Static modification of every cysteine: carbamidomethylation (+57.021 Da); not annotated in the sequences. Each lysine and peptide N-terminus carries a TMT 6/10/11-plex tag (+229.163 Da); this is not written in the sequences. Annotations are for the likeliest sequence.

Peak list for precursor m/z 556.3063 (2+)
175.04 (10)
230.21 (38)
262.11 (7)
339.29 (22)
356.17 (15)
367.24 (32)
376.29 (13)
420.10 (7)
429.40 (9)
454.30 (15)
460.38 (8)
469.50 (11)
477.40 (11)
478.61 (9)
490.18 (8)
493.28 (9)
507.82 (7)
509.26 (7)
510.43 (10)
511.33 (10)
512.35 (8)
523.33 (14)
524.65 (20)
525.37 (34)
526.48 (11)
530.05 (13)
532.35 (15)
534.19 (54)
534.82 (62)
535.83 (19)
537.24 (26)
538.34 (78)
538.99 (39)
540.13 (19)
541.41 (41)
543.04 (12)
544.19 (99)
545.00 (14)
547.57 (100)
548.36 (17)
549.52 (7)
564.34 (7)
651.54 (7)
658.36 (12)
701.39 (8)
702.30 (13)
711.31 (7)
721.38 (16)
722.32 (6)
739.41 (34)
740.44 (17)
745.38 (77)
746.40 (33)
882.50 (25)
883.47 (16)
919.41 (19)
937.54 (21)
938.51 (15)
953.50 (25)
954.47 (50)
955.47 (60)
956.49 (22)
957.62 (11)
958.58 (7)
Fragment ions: {"175.04": "y1", "339.29": "a1", "356.17": "y3-NH3", "367.24": "b1", "454.30": "b2", "460.38": "y4", "537.24": "b3-H2O", "547.57": "precursor-H2O²⁺", "658.36": "y6", "711.31": "a5", "721.38": "b5-H2O", "722.32": "b5-H2O isotope", "739.41": "b5", "740.44": "b5 isotope", "745.38": "y7", "746.40": "y7 isotope", "919.41": "b7-H2O", "937.54": "b7", "938.51": "b7 isotope"}
Peptide matches: {"HSTPSPTR": "probable, 95%"}
Modified residues: only the fixed ones
Molecular formula: C44[13C]4H79N14[15N]O15
Intensity explained: 33%
Cleavages seen: 5 of 7
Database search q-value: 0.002
From protein: E3 SUMO-protein ligase RanBP2 (RANBP2, P49792)
Observed mass: 1110.598 Da
Order not fixed by the main ion series: T3-P4, P6-T7

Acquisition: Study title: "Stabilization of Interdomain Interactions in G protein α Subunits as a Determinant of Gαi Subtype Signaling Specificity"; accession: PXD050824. Biological source: Homo sapiens. Protease used: trypsin. Recorded with CID fragmentation (instrument: Orbitrap Fusion). Low-resolution MS/MS; allow 0.5 m/z on fragment masses.